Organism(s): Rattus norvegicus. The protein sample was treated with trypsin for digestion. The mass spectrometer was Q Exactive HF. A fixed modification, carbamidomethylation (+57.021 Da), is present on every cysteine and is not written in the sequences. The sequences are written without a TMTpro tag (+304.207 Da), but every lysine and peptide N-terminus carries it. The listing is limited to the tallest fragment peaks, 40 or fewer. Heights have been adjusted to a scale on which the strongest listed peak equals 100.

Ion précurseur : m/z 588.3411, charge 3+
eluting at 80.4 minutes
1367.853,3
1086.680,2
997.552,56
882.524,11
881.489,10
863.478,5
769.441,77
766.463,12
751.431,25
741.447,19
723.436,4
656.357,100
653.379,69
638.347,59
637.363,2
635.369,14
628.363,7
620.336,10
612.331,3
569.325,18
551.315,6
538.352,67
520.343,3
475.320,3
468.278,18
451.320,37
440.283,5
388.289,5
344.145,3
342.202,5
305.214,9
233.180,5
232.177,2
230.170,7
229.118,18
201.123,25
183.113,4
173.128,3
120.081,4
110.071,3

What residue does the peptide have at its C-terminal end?
Lysine (K).

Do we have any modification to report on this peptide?
No reportable modification.

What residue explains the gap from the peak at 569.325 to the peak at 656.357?
The gap amounts to 87.032; the matching residue is serine (S) at residue mass 87.032.

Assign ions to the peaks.
451.320 (y1 +K), 538.352 (y2 +S), 653.379 (y3 +D), 766.463 (y4 +L), 881.489 (y5 +D), 468.278 (b1 +Y), 569.325 (b2 +T), 656.357 (b3 +S), 769.441 (b4 +I), 882.524 (b5 +L), 997.552 (b6 +D), 520.343 (y2-H2O), 635.369 (y3-H2O), 863.478 (y5-H2O), 551.315 (b2-H2O), 638.347 (b3-H2O), 751.431 (b4-H2O), 440.283 (a1), 628.363 (a3), 741.447 (a4), 173.128 (int SI-CO), 183.113 (int SI-H2O), 201.123 (int SI), 229.118 (int LD), 342.202 (int ILD), 344.145 (int DLD), 305.214 (intact tag)

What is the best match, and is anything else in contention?
YTSILDLDSK, very high, 99%

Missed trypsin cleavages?
No missed sites.

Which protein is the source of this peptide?
SMCR8-C9orf72 complex subunit (Smcr8, D3ZJR6), residues 804 to 813.

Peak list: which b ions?
b1, b2, b3, b4, b5 and b6.